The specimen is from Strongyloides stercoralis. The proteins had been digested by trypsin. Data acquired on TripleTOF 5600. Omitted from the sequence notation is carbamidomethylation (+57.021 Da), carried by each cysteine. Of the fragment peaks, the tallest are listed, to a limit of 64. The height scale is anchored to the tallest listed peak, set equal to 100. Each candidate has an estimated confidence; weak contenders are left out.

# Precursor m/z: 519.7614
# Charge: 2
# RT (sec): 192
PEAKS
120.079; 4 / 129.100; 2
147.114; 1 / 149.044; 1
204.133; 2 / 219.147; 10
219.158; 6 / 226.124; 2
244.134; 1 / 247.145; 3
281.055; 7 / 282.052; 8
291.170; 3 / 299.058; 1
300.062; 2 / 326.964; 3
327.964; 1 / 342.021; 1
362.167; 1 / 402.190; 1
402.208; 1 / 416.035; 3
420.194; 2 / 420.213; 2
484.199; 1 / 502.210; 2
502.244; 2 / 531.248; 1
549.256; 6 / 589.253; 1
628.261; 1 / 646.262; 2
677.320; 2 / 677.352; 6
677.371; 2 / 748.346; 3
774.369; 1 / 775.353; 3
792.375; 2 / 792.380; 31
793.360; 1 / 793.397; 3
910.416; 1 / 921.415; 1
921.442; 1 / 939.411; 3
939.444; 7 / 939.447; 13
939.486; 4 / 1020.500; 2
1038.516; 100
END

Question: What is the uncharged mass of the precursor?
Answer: Take the m/z, subtract 1.00728, multiply what remains by 2, and you get 1037.508 Da.

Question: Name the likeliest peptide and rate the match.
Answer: VFDKEESGK (confident, 99%)

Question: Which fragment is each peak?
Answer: 120.079 [imm(F)]; 147.114 [y1]; 204.133 [y2]; 219.147 [a2]; 247.145 [b2]; 291.170 [y3]; 362.167 [b3]; 402.208 [y4-H2O]; 420.213 [y4]; 531.248 [y5-H2O]; 549.256 [y5]; 677.352 [y6]; 748.346 [b6]; 774.369 [y7-H2O]; 775.353 [y7-NH3]; 792.375 [y7]; 921.442 [y8-H2O]; 939.444 [y8]; 1038.516 [parent]